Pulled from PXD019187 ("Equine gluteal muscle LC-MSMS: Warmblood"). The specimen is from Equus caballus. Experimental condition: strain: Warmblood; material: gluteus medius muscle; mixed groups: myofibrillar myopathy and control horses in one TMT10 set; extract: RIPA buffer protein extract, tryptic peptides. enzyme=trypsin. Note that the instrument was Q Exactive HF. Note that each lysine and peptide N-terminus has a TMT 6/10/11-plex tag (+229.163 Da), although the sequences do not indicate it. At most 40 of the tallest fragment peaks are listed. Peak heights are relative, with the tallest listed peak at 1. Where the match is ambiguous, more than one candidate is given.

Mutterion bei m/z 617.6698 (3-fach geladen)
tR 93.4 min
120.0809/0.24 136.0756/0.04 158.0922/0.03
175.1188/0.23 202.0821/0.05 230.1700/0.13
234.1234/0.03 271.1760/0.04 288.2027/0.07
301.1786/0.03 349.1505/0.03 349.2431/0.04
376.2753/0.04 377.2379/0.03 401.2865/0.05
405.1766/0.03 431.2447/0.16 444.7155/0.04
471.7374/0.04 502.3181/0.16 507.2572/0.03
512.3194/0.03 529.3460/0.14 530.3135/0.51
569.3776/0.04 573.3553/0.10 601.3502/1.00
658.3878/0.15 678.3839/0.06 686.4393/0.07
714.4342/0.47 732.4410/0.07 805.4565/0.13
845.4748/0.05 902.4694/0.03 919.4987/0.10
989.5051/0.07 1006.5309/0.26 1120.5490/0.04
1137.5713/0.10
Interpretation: GSGVALMSNFEQLLR
Estimated confidence: almost certain
Next best: nothing close
Modified residues: only the fixed ones; Molecular formula: C78[13C]4H136N21[15N]O24S; Theoretical neutral mass: 1849.9923 Da; Error: -2.6 ppm; Measured neutral mass: 1849.988 Da; Residues whose order the peaks leave open: G1-G3
Labelled peaks: Imm-F at 120.08, y1-NH3 at 158.09, y1 at 175.12, SN internal at 202.08, whole tag at 230.17, y2-NH3 at 271.18, y2 at 288.20, SNF internal at 349.15, y3 at 401.29, FEQ internal at 405.18, b3 at 431.24, a4 at 502.32, y4 at 529.35, b4 at 530.31, a5 at 573.36, b5 at 601.35, y5 at 658.39, a6 at 686.44, b6 at 714.43, y6 at 805.46, b7 at 845.47, y7-NH3 at 902.47, y7 at 919.50, y8-NH3 at 989.51, y8 at 1006.53, y9-NH3 at 1120.55, y9 at 1137.57